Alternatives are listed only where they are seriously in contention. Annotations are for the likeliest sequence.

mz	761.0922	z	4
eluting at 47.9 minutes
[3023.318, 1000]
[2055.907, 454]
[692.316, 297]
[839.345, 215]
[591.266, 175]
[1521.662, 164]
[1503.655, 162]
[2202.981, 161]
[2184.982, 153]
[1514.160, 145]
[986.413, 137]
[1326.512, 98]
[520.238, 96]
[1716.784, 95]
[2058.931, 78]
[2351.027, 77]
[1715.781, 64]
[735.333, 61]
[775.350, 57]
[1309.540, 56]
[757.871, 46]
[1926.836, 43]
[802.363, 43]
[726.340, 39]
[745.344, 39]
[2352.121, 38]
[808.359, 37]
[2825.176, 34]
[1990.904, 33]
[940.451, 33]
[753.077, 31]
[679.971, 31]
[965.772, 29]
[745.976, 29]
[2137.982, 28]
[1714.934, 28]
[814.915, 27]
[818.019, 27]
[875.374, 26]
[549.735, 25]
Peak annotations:
mz,ion
520.24,y4
591.27,y5
692.32,y6
775.35,y7-CH4SO
839.35,y7
940.45,b8
986.41,y8
1309.54,y11-NH3
1715.78,b15
1716.78,b15 M+1
2055.91,b18
2184.98,b19-H2O
2202.98,b19
Top hit: SQEM[+15.9949]VHLVNKESSETPDQFM[+15.9949]TADETR
Match probability: 90%
Precursor mass error: +0.2 ppm; Share of listed intensity explained: 45%; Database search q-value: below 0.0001; From protein: CD44 antigen (CD44, P16070); Location: 706-731; Species: Homo sapiens

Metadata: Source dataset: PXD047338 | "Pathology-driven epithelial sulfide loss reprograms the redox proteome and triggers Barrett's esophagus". The biological source of the sample is Homo sapiens. Sample conditions: material: esophageal biopsy. The protease used was trypsin. Data were collected on timsTOF Pro 2.